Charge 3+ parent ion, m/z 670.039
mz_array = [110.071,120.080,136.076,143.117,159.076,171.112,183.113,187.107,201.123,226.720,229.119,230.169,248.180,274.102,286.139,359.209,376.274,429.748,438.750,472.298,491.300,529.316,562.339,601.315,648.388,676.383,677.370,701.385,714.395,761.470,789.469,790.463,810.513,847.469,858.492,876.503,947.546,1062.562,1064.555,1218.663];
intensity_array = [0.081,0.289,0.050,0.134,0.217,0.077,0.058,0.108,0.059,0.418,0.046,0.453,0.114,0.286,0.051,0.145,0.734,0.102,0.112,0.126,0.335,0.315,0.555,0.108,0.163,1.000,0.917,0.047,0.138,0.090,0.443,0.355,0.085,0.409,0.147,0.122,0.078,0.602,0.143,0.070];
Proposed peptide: (+229.16)-EIGFISADVGLDADK(+229.16) (confident, 99%)
Theoretical neutral mass: 2007.0930 Da; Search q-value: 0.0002; Protein match: S-adenosylmethionine synthase 3 (METK3, Q9SJL8); Position in protein: 75-89; Neutral mass: 2007.095 Da; Order not fixed by the main ion series: none
Assignments: {"F immonium": 120.080, "IG-CO internal": 143.117, "SA internal": 159.076, "IG internal": 171.112, "IS-H2O internal": 183.113, "IS internal": 201.123, "LD internal": 229.119, "cleaved tag": 230.169, "SAD internal": 274.102, "ADV internal": 286.139, "b1": 359.209, "y1": 376.274, "b2": 472.298, "y2": 491.300, "b3": 529.316, "y3": 562.339, "y10-H2O 2+": 601.315, "a4": 648.388, "b4": 676.383, "y4": 677.370, "a5": 761.470, "b5": 789.469, "y5": 790.463, "y6": 847.469, "b6-H2O": 858.492, "b6": 876.503, "b7": 947.546, "b8": 1062.562, "b10": 1218.663}

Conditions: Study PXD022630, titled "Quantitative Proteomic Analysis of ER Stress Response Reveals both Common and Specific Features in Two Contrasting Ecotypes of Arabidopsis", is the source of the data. The origin of the sample is Arabidopsis thaliana. The sample: material: whole seedlings. Proteolytic enzyme: trypsin. Measured on Q Exactive (HCD).